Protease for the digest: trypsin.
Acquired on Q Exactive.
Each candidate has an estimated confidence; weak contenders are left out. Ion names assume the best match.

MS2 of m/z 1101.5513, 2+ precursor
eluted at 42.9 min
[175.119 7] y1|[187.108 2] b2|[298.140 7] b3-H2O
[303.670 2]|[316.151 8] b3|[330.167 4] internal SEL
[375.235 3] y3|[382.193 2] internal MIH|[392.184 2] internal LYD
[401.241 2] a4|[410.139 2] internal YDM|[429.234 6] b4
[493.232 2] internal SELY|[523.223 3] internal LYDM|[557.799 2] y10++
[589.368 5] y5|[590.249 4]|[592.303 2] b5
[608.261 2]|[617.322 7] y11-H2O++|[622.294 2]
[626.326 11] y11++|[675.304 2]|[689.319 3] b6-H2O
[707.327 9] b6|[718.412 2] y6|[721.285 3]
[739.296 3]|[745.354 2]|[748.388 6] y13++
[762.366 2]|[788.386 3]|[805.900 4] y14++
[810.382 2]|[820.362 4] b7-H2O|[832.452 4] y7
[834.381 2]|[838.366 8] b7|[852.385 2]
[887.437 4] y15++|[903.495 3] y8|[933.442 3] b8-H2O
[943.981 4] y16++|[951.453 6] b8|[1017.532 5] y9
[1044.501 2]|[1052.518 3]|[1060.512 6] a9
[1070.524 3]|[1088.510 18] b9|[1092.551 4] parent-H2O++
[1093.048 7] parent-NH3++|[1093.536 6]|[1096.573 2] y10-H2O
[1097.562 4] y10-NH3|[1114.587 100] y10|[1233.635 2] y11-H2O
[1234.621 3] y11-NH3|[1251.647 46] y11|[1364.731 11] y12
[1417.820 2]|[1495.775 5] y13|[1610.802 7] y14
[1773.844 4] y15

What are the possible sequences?
VSELYDMIHPNANETLTVR, 0.99